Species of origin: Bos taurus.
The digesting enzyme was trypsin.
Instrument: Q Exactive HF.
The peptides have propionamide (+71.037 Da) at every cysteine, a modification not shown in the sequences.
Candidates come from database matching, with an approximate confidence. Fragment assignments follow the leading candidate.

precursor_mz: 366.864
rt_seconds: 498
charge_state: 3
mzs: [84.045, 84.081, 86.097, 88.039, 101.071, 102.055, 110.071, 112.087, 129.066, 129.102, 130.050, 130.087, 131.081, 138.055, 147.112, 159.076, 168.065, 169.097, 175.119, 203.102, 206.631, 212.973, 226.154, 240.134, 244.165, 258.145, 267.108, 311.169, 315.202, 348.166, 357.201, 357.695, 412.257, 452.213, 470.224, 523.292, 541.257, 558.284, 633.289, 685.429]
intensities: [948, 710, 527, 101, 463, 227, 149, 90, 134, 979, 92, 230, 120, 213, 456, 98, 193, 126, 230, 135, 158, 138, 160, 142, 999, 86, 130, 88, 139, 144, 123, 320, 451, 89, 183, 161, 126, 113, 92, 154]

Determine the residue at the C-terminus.
K, lysine.

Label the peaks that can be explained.
244.165 [y2+], 129.102 [y1-H2O+], 84.045 [immonium E-H2O], 84.081 [immonium K-NH3], 101.071 [immonium Q], 147.112 [y1+], 412.257 [y4+], 130.087 [y1-NH3+], 102.055 [a1+], 470.224 [b4-H2O+], 523.292 [y5-NH3+], 226.154 [y2-H2O+], 206.631 [y4++], 240.134 [b2-H2O+], 315.202 [y3+], 541.257 [b5-H2O+], 258.145 [b2+]

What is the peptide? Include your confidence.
{"EKTEAQPAPK": "high"}

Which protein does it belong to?
A-kinase anchoring protein 12 (AKAP12, A0A3Q1MSB2), residues 833 to 842.

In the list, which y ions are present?
y1, y2, y3 and y4.

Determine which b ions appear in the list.
b2.